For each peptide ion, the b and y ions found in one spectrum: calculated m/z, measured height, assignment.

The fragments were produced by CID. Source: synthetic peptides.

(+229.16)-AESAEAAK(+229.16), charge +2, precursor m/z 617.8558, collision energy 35
[934.504, 50] (y7)
[859.436, 56] (b7)
[805.462, 69] (y6)
[788.399, 46] (b6)
[718.430, 51] (y5)
[717.362, 90] (b5)
[647.393, 31] (y4)
[588.319, 39] (b4)
[518.350, 100] (y3)
[517.282, 59] (b3)
[447.313, 49] (y2)
[430.250, 80] (b2)
[403.234, 4] (y6^2)
[376.276, 66] (y1)
[324.200, 5] (y4^2)
[301.207, 45] (b1)

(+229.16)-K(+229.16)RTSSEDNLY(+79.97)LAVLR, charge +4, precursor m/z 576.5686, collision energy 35
[1041.549, 6] (y8)
[1008.532, 2] (b13^2)
[958.998, 6] (b12^2)
[927.506, 4] (y7)
[923.479, 3] (b11^2)
[866.937, 19] (b10^2)
[858.919, 7] (y14^2)
[814.422, 35] (y6)
[745.422, 37] (b9^2)
[710.385, 2] (b14^3)
[688.880, 100] (b8^2)
[672.690, 2] (b13^3)
[643.313, 1] (y10^2)
[639.668, 16] (b12^3)
[631.859, 23] (b7^2)
[615.989, 19] (b11^3)
[578.792, 2] (y9^2)
[571.393, 31] (y5)
[521.278, 2] (y8^2)
[509.824, 2] (b5^2)
[497.284, 64] (b9^3)
[466.308, 1] (b4^2)
[464.257, 12] (y7^2)
[459.589, 72] (b8^3)
[458.309, 44] (y4)
[421.575, 68] (b7^3)
[387.271, 20] (y3)
[383.233, 6] (b6^3)
[288.203, 10] (y2)
[286.200, 2] (y5^2)
[248.515, 1] (b2^3)
[175.119, 3] (y1)

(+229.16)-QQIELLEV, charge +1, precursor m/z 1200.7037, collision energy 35
[1083.625, 98] (b7)
[954.582, 100] (b6)
[843.482, 2] (y7)
[841.498, 65] (b5)
[728.414, 46] (b4)
[599.371, 19] (b3)
[486.287, 12] (b2)
[358.229, 2] (b1)

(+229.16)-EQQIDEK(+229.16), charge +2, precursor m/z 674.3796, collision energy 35
[989.547, 16] (y6)
[972.484, 28] (b6)
[861.488, 8] (y5)
[843.441, 100] (b5)
[733.429, 16] (y4)
[728.414, 16] (b4)
[620.345, 28] (y3)
[615.330, 28] (b3)
[505.318, 92] (y2)
[487.271, 24] (b2)
[376.276, 32] (y1)
[359.213, 20] (b1)